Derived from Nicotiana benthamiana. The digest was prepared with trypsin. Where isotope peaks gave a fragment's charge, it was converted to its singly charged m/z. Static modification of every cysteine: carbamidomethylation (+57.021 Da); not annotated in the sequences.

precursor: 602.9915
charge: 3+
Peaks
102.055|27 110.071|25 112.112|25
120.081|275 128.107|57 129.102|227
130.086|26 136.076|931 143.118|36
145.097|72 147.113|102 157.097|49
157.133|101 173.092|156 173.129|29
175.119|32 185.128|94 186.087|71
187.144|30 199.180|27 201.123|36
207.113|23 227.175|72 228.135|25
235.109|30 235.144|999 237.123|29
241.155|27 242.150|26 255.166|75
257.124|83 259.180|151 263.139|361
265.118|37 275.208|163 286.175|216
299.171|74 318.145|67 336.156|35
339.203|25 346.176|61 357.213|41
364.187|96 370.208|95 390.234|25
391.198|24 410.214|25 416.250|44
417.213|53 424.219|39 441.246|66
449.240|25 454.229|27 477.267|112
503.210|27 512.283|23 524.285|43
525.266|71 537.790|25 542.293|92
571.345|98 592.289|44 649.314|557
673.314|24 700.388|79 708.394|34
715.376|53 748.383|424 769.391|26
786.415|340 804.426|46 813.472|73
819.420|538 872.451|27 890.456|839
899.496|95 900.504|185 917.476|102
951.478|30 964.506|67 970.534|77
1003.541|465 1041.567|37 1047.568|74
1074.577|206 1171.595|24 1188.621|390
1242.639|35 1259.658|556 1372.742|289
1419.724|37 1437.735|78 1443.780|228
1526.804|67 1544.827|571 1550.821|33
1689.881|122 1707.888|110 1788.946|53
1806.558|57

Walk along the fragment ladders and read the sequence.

Neutral precursor mass: 1805.953 Da, from m/z 602.9915 at charge 3+.

y series (read from the C-terminus; start 19.018, water plus a proton):
y1 147.113: +128.095 = K
y2 275.208: +128.095 = K
y3 390.234: +115.026 = D
y4 477.267: +87.033 = S
y5 592.289: +115.022 = D
y6 649.314: +57.025 = G
y7 748.383: +99.069 = V
y8 819.420: +71.037 = A
y9 890.456: +71.036 = A
y10 1003.541: +113.085 = L/I
y11 1074.577: +71.036 = A
y12 1188.621: +114.044 = N
y13 1259.658: +71.037 = A
y14 1372.742: +113.084 = L/I
y15 1443.780: +71.038 = A
y16 1544.827: +101.047 = T
y17 1707.888: +163.061 = Y
Remainder from the last y ion to MH+: 99.07 = V

b ions read from the N-terminal end; the starting point is a proton (1.007):
b2 263.139: +262.132 = possibly V + Y
b3 364.187: +101.048 = T
b ion 804.426: +440.239 = a gap, not read here

The peptide that matches is VYTAIANALAAVGDSDKK, with a calculated mass of 1805.952 Da. Telling L from I takes more than these masses.

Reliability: 0.99
Peak identities:
* 129.102 = y1-H2O
* 130.086 = y1-NH3
* 136.076 = imm Y
* 145.097 = int TA-CO
* 147.113 = y1
* 157.097 = int VG
* 157.133 = int AI-CO
* 173.092 = int TA
* 185.128 = int AI
* 186.087 = int AN
* 228.135 = int AVG
* 235.144 = a2
* 237.123 = int YT-CO
* 242.150 = int AAV
* 257.124 = int ANA
* 263.139 = b2
* 265.118 = int YT
* 275.208 = y2
* 286.175 = int TAI
* 299.171 = int IAN
* 318.145 = int YTA-H2O
* 336.156 = int YTA
* 346.176 = b3-H2O
* 357.213 = int TAIA
* 364.187 = b3
* 370.208 = int AIAN
* 390.234 = y3
* 410.214 = y8^2+
* 417.213 = b4-H2O
* 449.240 = int YTAI
* 477.267 = y4
* 537.790 = y11^2+
* 592.289 = y5
* 649.314 = y6
* 715.376 = b7-H2O
* 748.383 = y7
* 786.415 = b8-H2O
* 804.426 = b8
* 819.420 = y8
* 872.451 = y9-H2O
* 890.456 = y9
* 899.496 = b9-H2O
* 970.534 = b10-H2O
* 1003.541 = y10
* 1041.567 = b11-H2O
* 1074.577 = y11
* 1171.595 = y12-NH3
* 1188.621 = y12
* 1242.639 = y13-NH3
* 1259.658 = y13
* 1372.742 = y14
* 1443.780 = y15
* 1526.804 = y16-H2O
* 1544.827 = y16
* 1689.881 = y17-H2O
* 1707.888 = y17